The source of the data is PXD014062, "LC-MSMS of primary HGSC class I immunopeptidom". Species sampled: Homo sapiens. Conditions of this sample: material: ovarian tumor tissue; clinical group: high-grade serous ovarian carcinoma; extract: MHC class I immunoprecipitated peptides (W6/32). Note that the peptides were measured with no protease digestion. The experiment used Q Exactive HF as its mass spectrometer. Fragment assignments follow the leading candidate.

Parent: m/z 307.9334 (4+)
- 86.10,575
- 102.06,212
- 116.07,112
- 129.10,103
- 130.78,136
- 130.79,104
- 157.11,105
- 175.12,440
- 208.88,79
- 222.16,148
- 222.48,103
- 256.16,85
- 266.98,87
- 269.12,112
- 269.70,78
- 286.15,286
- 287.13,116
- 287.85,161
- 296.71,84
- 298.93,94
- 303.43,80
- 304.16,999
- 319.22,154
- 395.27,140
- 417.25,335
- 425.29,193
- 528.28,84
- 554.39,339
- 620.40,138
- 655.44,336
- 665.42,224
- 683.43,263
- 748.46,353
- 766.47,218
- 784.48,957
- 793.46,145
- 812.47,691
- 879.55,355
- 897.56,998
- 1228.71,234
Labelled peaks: 175.12 is y1+ +R, 304.16 is y2+ +E, 417.25 is y3+ +I, 157.11 is b2++ +RR, 554.39 is b4+ +LK, 683.43 is b5+ +E, 812.47 is b6+ +E, 286.15 is y2-H2O+, 287.13 is y2-NH3+, 528.28 is y4-H2O+, 665.42 is b5-H2O+, 655.44 is a5+, 784.48 is a6+, 303.43 is precursor-H2O++++, 1228.71 is precursor+, 86.10 is L/I immonium, 102.06 is E immonium
Plausible peptides:
#1 RRLKEEIER, probability 0.70
#2 KRRLEELER, probability 0.30
Observed mass: 1227.704 Da